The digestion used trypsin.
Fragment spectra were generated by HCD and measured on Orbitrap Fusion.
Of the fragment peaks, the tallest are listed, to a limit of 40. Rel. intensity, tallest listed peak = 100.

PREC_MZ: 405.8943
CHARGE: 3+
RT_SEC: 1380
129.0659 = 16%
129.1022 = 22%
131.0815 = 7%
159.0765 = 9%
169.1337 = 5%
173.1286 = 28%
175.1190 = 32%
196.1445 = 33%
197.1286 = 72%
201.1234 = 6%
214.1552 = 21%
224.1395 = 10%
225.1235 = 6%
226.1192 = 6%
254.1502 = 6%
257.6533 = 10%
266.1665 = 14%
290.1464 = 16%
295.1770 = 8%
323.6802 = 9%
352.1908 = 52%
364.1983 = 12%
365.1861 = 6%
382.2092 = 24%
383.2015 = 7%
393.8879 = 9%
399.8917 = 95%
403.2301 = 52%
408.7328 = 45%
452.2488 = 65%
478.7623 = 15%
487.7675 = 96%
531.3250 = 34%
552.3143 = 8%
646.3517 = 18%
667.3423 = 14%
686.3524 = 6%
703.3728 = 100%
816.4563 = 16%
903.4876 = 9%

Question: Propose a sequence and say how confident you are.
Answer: {"QIASIGDKLDR": "firm, 99%"}

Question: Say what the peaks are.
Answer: AS-CO internal (131.08), AS internal (159.08), SI-CO internal (173.13), y1 (175.12), SI internal (201.12), a2 (214.16), b2-H2O (224.14), b2-NH3 (225.12), y4-NH3^2 (257.65), y4^2 (266.17), y2 (290.15), b3-H2O (295.18), y5^2 (323.68), y6^2 (352.19), b4-H2O (382.21), p-H2O^3 (399.89), y3 (403.23), y7^2 (408.73), y8^2 (452.25), y9-H2O^2 (478.76), y9^2 (487.77), y4 (531.33), b6-H2O (552.31), y5 (646.35), b7-H2O (667.34), y6-NH3 (686.35), y6 (703.37), y7 (816.46), y8 (903.49)